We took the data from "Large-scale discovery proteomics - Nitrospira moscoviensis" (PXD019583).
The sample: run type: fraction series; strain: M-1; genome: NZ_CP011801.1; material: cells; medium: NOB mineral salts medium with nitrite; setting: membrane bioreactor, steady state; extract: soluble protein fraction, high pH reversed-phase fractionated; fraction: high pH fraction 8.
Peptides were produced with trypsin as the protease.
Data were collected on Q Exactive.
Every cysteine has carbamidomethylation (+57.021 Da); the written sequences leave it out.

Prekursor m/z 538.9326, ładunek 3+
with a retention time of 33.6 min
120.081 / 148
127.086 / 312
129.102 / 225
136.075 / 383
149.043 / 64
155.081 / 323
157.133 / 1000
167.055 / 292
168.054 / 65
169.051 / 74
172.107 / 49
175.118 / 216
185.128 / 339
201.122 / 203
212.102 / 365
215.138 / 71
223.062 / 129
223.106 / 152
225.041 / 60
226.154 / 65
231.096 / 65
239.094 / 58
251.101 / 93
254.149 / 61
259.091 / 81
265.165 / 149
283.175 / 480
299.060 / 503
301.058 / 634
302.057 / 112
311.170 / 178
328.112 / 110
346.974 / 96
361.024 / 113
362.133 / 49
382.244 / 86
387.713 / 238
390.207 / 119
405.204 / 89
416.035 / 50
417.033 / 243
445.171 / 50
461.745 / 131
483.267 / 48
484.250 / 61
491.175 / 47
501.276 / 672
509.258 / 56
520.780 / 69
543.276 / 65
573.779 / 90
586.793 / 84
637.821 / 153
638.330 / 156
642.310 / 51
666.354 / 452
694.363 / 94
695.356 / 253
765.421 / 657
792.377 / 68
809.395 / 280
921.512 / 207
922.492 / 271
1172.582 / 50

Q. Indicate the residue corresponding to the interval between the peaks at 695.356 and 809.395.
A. Gap of 114.039 observed, consistent with residue mass 114.043 for asparagine (N).

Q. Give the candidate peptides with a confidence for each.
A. ALEESYLNGHPTQR, near certain, 99%

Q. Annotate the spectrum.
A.
136.075	Y immonium
157.133	a2
175.118	y1
185.128	b2
405.204	y7^2+
461.745	y8^2+
483.267	y4-H2O
484.250	y4-NH3
501.276	y4
543.276	y9^2+
586.793	y10^2+
638.330	y5
642.310	y11-H2O^2+
695.356	y6
792.377	y7-NH3
809.395	y7
1172.582	y10
Probably mixed in: GPGVVYIQSR, 2+, precursor 538.30. Ions: b2 155.081, b3 212.102, b4 311.170, y3 390.207, y5 666.354, y6 765.421, y8 921.512